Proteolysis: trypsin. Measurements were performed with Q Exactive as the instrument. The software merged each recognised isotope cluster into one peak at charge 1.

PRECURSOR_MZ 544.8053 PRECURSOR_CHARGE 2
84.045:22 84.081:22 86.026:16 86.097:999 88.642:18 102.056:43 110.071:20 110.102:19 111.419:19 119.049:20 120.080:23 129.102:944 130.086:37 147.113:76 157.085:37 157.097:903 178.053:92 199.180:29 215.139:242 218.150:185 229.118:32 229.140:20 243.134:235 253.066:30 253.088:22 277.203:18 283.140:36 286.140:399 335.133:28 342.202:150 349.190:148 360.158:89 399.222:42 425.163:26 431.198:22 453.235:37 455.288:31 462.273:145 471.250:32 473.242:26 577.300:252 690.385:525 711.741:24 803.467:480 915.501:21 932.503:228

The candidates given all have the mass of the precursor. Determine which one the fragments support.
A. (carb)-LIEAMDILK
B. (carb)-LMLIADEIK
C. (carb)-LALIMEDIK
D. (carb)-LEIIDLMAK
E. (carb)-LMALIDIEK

D

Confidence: 85%
Fragment assignments:
imm. E-H2O 84.045
imm. K-NH3 84.081
imm. L/I 86.097
imm. E 102.056
a1 129.102
y1-NH3 130.086
y1 147.113
b1 157.097
internal-EI-CO 215.139
y2 218.150
internal-ID 229.118
internal-EI 243.134
b2 286.140
internal-IID 342.202
y3 349.190
internal-DLM 360.158
b3 399.222
internal-DLMA 431.198
internal-IIDL 455.288
y4 462.273
internal-IDLM 473.242
y5 577.300
y6 690.385
y7 803.467
y8 932.503